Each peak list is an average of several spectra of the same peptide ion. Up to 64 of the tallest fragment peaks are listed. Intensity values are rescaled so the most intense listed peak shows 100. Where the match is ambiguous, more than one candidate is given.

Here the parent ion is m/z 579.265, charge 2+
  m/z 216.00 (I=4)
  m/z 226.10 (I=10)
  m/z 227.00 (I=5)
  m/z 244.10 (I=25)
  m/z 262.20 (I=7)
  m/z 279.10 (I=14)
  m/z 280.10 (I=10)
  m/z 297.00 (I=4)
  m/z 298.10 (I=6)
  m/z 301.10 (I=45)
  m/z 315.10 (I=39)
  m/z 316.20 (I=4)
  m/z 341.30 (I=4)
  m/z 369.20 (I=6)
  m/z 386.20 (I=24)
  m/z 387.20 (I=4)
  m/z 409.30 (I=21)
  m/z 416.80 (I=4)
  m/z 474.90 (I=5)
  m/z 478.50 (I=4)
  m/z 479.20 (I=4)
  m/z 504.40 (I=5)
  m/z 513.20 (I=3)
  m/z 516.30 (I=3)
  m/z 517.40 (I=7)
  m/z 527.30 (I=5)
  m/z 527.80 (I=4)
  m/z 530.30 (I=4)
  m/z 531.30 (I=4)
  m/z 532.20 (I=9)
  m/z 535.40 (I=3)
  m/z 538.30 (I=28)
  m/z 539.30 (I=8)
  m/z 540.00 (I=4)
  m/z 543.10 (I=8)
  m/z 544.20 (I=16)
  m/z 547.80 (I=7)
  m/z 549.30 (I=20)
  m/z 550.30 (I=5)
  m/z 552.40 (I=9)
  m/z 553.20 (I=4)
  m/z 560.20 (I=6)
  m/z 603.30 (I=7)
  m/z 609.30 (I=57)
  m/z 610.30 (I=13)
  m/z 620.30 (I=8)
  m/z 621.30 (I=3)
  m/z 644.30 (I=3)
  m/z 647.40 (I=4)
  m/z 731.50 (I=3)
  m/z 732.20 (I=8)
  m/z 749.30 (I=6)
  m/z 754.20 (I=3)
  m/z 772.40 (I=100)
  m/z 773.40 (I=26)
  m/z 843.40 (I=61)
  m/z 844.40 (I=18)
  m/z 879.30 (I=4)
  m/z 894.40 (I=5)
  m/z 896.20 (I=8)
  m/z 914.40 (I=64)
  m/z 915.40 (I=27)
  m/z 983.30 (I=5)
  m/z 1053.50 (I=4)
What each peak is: 262.20: y2 +SR | 409.30: y3 +F | 538.30: y4 +E | 609.30: y5 +A | 772.40: y6 +Y | 843.40: y7 +A | 914.40: y8 +A | 244.10: b2 +NE | 315.10: b3 +A | 386.20: b4 +A | 549.30: b5 +Y | 620.30: b6 +A | 749.30: b7 +E | 983.30: b9 +FS | 226.10: b2-H2O | 298.10: b3-NH3 | 369.20: b4-NH3 | 531.30: b5-H2O | 532.20: b5-NH3 | 603.30: b6-NH3 | 879.30: b8-NH3 | 387.20: b4 13C | 539.30: y4 13C | 550.30: b5 13C | 610.30: y5 13C | 621.30: b6 13C | 773.40: y6 13C | 844.40: y7 13C | 915.40: y8 13C
Suggested sequence: NEAAYAEFSR
Confidence: 0.99
Chemical formula: C50H72N14O18; Calculated monoisotopic mass: 1156.5149 Da; Cleavages seen: 8 of 9; From protein: Glutamate synthase [NADH] (glt1, Q9C102); Position in protein: 894-903; Organism: Schizosaccharomyces pombe; Stretches of unproven order: N1-E2

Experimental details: Source species: Schizosaccharomyces pombe. Fragmentation used: CID. The fragment scans are low resolution (about ±0.5 m/z).